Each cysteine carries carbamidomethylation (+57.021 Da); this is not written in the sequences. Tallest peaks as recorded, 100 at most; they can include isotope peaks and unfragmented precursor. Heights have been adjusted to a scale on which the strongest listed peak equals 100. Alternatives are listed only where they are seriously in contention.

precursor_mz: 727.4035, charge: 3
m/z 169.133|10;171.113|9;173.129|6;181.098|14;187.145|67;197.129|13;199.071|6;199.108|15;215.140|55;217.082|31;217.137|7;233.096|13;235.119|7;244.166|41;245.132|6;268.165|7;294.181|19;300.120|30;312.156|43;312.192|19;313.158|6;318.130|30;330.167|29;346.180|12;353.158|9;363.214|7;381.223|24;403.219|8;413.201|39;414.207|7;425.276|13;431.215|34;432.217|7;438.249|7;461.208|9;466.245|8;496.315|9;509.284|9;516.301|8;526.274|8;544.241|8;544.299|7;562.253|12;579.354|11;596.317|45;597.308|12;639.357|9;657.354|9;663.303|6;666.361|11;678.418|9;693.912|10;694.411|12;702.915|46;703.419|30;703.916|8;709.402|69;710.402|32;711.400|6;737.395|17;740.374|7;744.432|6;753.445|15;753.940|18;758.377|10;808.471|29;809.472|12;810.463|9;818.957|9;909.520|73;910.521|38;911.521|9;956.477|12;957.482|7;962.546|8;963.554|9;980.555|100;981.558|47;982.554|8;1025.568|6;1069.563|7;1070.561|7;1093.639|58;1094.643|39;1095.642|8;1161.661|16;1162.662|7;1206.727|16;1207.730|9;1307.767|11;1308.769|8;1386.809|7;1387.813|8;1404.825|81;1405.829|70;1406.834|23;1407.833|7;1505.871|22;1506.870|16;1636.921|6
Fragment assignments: 980.555 -> y9, 1404.825 -> y13, 909.520 -> y8, 1405.829 -> y13+i, 709.402 -> y6, 187.145 -> a2, 1093.639 -> y10, 215.140 -> b2, 981.558 -> y9+i, 702.915 -> y13(2+), 596.317 -> y5, 312.156 -> b3-18, 244.166 -> y2, 1094.643 -> y10+i, 413.201 -> b4-18, 910.521 -> y8+i, 431.215 -> b4, 710.402 -> y6+i, 217.082 -> int(TD), 300.120 -> int(TDT-18), 703.419 -> y13(2+)+i, 318.130 -> int(TDT), 330.167 -> b3, 808.471 -> y7, 381.223 -> y3, 1406.834 -> y13+2i, 1505.871 -> y14, 312.192 -> int(PTL), 294.181 -> int(PTL-18), 753.940 -> y14(2+)+i, 1206.727 -> y11, 1506.870 -> y14+i, 753.445 -> y14(2+), 199.108 -> int(TP), 181.098 -> int(TP-18), 233.096 -> int(MT), 197.129 -> b2-18, 425.276 -> int(PTLL), 694.411 -> y13-18(2+)+i, 956.477 -> b9-18, 809.472 -> y7+i, 346.180 -> int(TLM), 1307.767 -> y12, 758.377 -> b7-18, 693.912 -> y13-18(2+), 461.208 -> int(DTLM), 496.315 -> int(PTLLA), 353.158 -> int(SQH), 911.521 -> y8+2i, 171.113 -> int(TP-28), 1207.730 -> y11+i, 963.554 -> y9-18+i, 818.957 -> y15(2+), 509.284 -> y4, 962.546 -> y9-18, 1308.769 -> y12+i, 1095.642 -> y10+2i, 466.245 -> int(LSQH), 703.916 -> y13(2+)+2i, 516.301 -> a5, 982.554 -> y9+2i, 403.219 -> a4, 1387.813 -> y13-18+i, 544.299 -> b5, 957.482 -> b9-18+i, 235.119 -> int(HP), 432.217 -> b4+i, 1069.563 -> b10-18, 217.137 -> int(LM-28), 1070.561 -> b10-18+i, 363.214 -> y3-18, 414.207 -> b4-18+i, 1407.833 -> y13+3i, 1386.809 -> y13-18, 245.132 -> int(LM), 313.158 -> b3-18+i, 1636.921 -> y15, 199.071 -> int(TD-18), 744.432 -> y14-18(2+), 711.400 -> y6+2i
Leading candidate: ITDTLMTPTLLATVLSQHPK, 99%
Mods: none
Monoisotopic mass: 2179.1922 Da
Precursor mass error: -1.6 ppm
Matched intensity: 90%
Bonds covered: 17 of 19
From protein: Carrier domain-containing protein (FUG_LOCUS428818, A0A2H3G409)
Protein positions: 243-262
Residues the ladder does not order: I1-T2, P19-K20

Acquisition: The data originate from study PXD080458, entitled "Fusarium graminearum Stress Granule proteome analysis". Source species: Fusarium graminearum. Recorded for this sample: extract: stress granule-enriched fraction. Digestion protease: trypsin. Instrument for these spectra: Q Exactive.